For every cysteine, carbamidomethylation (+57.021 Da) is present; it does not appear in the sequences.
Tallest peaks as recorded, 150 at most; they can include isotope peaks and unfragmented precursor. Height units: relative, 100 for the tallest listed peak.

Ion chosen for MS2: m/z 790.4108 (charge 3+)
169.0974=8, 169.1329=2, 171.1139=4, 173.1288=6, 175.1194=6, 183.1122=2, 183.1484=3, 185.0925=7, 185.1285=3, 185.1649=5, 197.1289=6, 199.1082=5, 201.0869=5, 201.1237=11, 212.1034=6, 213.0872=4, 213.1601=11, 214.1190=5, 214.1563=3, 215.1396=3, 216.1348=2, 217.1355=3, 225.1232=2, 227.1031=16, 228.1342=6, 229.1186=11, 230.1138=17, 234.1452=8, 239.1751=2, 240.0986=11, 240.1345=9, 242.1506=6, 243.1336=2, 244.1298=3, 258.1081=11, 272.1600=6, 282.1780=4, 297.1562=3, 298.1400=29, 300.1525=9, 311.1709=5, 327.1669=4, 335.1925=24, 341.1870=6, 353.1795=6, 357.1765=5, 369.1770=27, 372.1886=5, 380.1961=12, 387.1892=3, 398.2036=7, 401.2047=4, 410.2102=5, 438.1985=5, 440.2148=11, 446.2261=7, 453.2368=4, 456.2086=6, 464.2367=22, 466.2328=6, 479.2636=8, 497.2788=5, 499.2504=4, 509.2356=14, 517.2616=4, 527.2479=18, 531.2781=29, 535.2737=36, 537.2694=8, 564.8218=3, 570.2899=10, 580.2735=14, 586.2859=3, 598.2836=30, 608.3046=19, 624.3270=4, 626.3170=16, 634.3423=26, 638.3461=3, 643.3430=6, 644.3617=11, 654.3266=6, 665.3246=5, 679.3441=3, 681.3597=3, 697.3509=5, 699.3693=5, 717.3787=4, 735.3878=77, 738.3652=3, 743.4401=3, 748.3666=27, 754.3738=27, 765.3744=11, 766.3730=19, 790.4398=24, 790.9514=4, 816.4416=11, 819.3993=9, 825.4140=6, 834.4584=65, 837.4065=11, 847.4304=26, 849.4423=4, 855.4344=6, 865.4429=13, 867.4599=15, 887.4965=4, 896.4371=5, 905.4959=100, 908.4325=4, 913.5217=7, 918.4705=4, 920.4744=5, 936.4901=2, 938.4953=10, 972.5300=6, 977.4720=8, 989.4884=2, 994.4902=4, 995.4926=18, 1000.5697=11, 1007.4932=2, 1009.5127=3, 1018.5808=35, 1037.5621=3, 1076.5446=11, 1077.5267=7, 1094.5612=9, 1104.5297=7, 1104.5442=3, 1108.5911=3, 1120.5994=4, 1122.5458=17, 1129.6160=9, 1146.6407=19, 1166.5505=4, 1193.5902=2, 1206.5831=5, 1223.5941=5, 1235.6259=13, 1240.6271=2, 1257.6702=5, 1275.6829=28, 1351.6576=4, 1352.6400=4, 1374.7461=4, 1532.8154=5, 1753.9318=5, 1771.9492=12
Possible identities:
- SAAPEAAPAAGTVEQLAVTVAETSK	0.99
Elemental formula: C101H169N27O38
Mass error: -0.7 ppm
Backbone bonds with an ion: 19 of 24
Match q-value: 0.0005
From protein: Acryloyl-CoA reductase electron transfer subunit beta (acrA, A0ABY3ZAH2)
Protein positions: 155-179
Taxon: Streptomyces rimosus
Cleavage: one end was not made by the enzyme
Order taken from the database: S1-A3, P8-A9, G11-T12, S24-K25
Interpreted peaks:
905.4959,y(9)
735.3878,y(7)
834.4584,y(8)
535.2737,y(5)
1018.5808,y(10)
598.2836,b(7)
298.1400,internal-APE
1275.6829,y(12)
369.1770,internal-AAPE
748.3666,b(9)-18
634.3423,y(6)
335.1925,y(3)
464.2367,y(4)
1146.6407,y(11)
766.3730,b(9)
527.2479,b(6)
230.1138,b(3)
227.1031,internal-PE
580.2735,b(7)-18
509.2356,b(6)-18
1771.9492,y(18)
240.0986,internal-EQ-18
837.4065,b(10)
816.4416,y(8)-18
229.1186,internal-VE
258.1081,internal-EQ
1000.5697,y(10)-18
201.1237,internal-TV
1076.5446,b(13)-18
570.2899,a(7)
1129.6160,y(11)-17
240.1345,internal-AAP
819.3993,b(10)-18
234.1452,y(2)
537.2694,internal-PEAAPA
169.0974,internal-AP
977.4720,b(12)-18
398.2036,internal-PAAGT
446.2261,y(4)-18
212.1034,b(3)-18
466.2328,internal-PEAAP
173.1288,internal-TV-28
456.2086,b(5)
272.1600,internal-AVT
242.1506,internal-QL
201.0869,internal-EA
438.1985,b(5)-18
1223.5941,b(14)
1532.8154,y(15)
357.1765,internal-VEQ
1257.6702,y(12)-18
311.1709,internal-AAPA
199.1082,internal-PE-28
1753.9318,y(18)-18
717.3787,y(7)-18
499.2504,a(6)
171.1139,internal-AV
1374.7461,y(13)
1351.6576,b(15)
401.2047,internal-TVAE
327.1669,b(4)
517.2616,y(5)-18
185.1285,internal-LA
297.1562,internal-PAAG
387.1892,internal-GTVE
214.1563,internal-QL-28
564.8218,y(11)-18^2
638.3461,y(12)^2
183.1122,internal-TV-18
216.1348,y(2)-18

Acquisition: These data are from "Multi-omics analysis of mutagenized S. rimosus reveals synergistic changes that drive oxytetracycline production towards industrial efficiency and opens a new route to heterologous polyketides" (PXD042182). Sampled organism(s): Streptomyces rimosus subsp. rimosus. Recorded for this sample: material: cells. The digest was prepared with trypsin. Acquisition instrument: Q Exactive HF. Fragment m/z values are singly charged equivalents where a charge could be assigned, and as recorded otherwise.